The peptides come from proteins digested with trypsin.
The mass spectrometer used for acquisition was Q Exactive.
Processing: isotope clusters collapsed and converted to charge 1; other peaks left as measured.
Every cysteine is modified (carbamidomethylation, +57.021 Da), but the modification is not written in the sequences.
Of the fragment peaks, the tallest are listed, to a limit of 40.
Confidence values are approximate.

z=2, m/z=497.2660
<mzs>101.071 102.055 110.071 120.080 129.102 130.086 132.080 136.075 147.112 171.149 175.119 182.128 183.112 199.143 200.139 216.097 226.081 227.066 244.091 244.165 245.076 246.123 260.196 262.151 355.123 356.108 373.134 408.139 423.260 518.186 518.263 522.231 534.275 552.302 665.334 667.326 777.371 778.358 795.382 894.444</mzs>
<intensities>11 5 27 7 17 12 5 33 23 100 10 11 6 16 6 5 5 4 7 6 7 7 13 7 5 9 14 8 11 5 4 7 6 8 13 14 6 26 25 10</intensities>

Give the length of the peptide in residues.
Residues: 8.

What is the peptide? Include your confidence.
VVQDEYLK (almost certain)

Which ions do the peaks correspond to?
imm. Q: 101.071
imm. E: 102.055
y1-H2O: 129.102
y1-NH3: 130.086
imm. Y: 136.075
y1: 147.112
a2: 171.149
b2: 199.143
internal QD-CO: 216.097
internal DE-H2O: 227.066
internal QD: 244.091
internal DE: 245.076
y2: 260.196
internal QDE-H2O: 355.123
internal QDE: 373.134
internal DEY: 408.139
y3: 423.260
y4: 552.302
y5: 667.326
y6-H2O: 777.371
y6-NH3: 778.358
y6: 795.382
y7: 894.444

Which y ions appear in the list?
y1, y2, y3, y4, y5, y6 and y7.

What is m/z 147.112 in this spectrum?
The identity of the m/z 147.112 peak is y1: the last residue (K), charge 1+.